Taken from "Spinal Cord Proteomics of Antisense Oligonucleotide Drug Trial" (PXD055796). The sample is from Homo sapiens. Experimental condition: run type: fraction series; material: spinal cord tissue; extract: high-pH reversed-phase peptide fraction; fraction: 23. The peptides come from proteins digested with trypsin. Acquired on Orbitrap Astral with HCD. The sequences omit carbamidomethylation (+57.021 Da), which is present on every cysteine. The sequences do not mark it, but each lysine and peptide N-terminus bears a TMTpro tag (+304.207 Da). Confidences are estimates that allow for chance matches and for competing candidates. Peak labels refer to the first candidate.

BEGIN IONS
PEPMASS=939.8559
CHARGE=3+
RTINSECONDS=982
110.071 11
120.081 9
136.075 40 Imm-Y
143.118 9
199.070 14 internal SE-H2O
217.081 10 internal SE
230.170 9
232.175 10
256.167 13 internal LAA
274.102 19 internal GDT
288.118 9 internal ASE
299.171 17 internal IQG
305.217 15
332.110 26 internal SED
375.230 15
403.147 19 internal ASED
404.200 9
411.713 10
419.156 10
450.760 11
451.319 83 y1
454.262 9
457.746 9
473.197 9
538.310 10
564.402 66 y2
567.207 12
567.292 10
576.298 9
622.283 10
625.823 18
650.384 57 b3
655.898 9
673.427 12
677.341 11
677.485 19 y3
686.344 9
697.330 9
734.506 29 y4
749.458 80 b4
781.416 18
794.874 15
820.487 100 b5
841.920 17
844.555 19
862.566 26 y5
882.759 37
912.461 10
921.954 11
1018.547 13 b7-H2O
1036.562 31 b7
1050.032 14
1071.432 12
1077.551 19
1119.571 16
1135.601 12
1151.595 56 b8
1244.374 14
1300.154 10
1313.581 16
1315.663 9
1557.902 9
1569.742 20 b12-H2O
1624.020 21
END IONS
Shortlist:
1. MTLVASEDYGDTLAAIQGLLK, probability 0.99
Modified residues: only the fixed ones
Precursor mass error: -1.1 ppm
Matched intensity: 58%
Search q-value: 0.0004
Protein match: Spectrin alpha chain, non-erythrocytic 1 (SPTAN1, Q13813)
Observed mass: 2816.546 Da
Order not shown by the fragments: M1-L3, S6-E7, Y9-I16